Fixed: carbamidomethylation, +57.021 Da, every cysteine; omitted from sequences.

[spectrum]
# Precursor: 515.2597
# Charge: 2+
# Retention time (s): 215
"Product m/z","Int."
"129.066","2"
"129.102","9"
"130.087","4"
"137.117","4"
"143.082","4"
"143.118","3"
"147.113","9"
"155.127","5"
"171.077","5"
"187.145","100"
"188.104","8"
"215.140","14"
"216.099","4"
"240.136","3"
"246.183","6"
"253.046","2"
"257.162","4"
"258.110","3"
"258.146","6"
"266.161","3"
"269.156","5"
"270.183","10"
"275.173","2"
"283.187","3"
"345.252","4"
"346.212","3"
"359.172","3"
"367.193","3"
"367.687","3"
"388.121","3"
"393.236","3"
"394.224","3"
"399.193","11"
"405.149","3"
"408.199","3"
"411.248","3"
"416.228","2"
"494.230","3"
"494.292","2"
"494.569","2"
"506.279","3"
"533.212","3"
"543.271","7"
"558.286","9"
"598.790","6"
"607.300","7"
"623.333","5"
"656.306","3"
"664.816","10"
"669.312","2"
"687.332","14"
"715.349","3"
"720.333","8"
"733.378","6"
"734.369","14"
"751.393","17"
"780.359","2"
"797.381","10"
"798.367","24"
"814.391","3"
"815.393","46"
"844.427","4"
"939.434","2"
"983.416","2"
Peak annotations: 155.127: y1, 283.187: y2, 411.248: y3, 558.286: y4, 687.332: y5, 815.393: y6, 408.199: y6++, 215.140: b2, 137.117: y1-H2O, 266.161: y2-NH3, 393.236: y3-H2O, 394.224: y3-NH3, 623.333: y5-CH4SO, 669.312: y5-H2O, 751.393: y6-CH4SO, 797.381: y6-H2O, 798.367: y6-NH3, 399.193: y6-H2O++, 187.145: a2, 258.110: int QE, 405.149: int QEM(+15.99)
Proposed sequence: TIQEM(+15.99)QQK(+8.01) 99%
PTMs: oxidation on M5 and a heavy SILAC label on K8
Intensity explained: 59%
Backbone bonds with an ion: 6 of 7
Protein match: Alpha-actinin-4 (ACTN4, O43707)
Species: Homo sapiens
Measured neutral mass: 1028.505 Da

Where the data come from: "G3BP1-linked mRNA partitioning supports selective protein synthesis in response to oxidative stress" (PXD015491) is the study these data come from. Origin (species): Homo sapiens. The digest was prepared with trypsin. Setup: Orbitrap Fusion Lumos, HCD.